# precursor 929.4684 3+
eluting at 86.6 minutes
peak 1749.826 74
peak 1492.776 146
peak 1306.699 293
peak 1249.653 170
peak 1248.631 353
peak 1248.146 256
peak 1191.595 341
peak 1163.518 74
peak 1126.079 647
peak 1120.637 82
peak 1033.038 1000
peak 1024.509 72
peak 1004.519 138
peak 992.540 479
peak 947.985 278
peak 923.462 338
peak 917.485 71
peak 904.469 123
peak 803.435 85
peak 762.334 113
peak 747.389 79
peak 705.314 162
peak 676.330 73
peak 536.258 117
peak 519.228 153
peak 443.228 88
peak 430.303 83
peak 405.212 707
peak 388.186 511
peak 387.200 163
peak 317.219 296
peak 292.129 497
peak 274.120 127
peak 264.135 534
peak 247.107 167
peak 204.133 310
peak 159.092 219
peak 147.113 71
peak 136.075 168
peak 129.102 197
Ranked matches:
  QYLMWGLSSDLWGEKPNTSYIIGK - high, 99%
Chemical formula: C129H192N30O37S | Monoisotopic mass: 2785.3785 Da | Protein match: Complement C3 (C3, P01026) | Protein positions: 1601-1624 | Order taken from the database: Q1-Y2, S9-D10, G13-E14, P16-Y20
Peak labels: 147.113 is y1+, 204.133 is y2+, 317.219 is y3+, 430.303 is y4+, 992.540 is y9+, 1120.637 is y10+, 1306.699 is y12+, 1492.776 is y13+, 803.435 is y14++, 904.469 is y16++, 947.985 is y17++, 1004.519 is y18++, 1033.038 is y19++, 1126.079 is y20++, 1191.595 is y21++, 1248.146 is y22++, 292.129 is b2+, 405.212 is b3+, 536.258 is b4+, 129.102 is y1-H2O+, 1024.509 is y19-NH3++, 274.120 is b2-H2O+, 387.200 is b3-H2O+, 388.186 is b3-NH3+, 519.228 is b4-NH3+, 705.314 is b5-NH3+, 762.334 is b6-NH3+, 1163.518 is b10-H2O+, 264.135 is a2+, 923.462 is prec-H2O+++, 676.330 is int(PNTSYI), 136.075 is imm. Y, 159.092 is imm. W

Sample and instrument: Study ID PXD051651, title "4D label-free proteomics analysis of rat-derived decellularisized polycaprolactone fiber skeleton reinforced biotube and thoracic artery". The sample comes from Rattus norvegicus. Sample conditions: material: decellularized polycaprolactone fiber reinforced biotube. Enzyme: trypsin. Mass spectrometer Orbitrap Fusion, fragmentation HCD.